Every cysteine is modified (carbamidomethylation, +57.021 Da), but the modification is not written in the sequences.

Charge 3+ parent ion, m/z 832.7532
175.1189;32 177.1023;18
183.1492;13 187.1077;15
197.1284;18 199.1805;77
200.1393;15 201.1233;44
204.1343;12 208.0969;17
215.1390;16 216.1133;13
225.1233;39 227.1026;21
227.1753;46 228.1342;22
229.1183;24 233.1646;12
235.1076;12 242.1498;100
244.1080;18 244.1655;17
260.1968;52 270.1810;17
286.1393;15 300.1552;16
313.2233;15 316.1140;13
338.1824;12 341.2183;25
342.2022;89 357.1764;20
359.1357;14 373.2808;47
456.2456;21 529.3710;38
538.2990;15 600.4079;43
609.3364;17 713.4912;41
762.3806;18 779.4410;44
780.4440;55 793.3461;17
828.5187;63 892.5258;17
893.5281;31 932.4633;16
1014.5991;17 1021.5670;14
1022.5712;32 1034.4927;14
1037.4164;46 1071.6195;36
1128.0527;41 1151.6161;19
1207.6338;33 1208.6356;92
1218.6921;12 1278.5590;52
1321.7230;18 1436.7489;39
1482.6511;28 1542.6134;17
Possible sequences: {"IQYQERTDEDFGWDLAGVILK": "confident"}
PTMs: none
Precursor error: +1.8 ppm
Bonds covered: 11 of 20
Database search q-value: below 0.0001
Ions assigned: b2-NH3 = 225.1233 | int. AGV = 228.1342 | b2 = 242.1498 | y2 = 260.1968 | int. GVI = 270.1810 | int. DLA = 300.1552 | int. LAGV = 341.2183 | int. DLAG = 357.1764 | int. GWD = 359.1357 | y3 = 373.2808 | y5 = 529.3710 | y6 = 600.4079 | y7 = 713.4912 | y8 = 828.5187 | y9 = 1014.5991 | b8 = 1034.4927 | y10 = 1071.6195 | y19++ = 1128.0527 | y11 = 1218.6921 | b10 = 1278.5590 | b12 = 1482.6511
Likely co-fragmented peptide: LIDIGEEIGLATVYR [z=2] - y1 = 175.1189 | b2 = 227.1753 | y2 = 338.1824 | b3 = 342.2022 | y4 = 538.2990 | y5 = 609.3364 | y7 = 779.4410 | y8 = 892.5258 | y9 = 1021.5670 | y11 = 1207.6338

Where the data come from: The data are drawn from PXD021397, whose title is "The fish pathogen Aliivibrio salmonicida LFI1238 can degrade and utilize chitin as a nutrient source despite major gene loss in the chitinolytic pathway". organism=Aliivibrio salmonicida LFI1238. Sample details: strain: LFI1238; medium: minimal medium with 1% beta-chitin as sole carbon source; time: mid-exponential phase. Digestion enzyme: trypsin. The mass spectrometer used was Q Exactive, with HCD as the fragmentation method.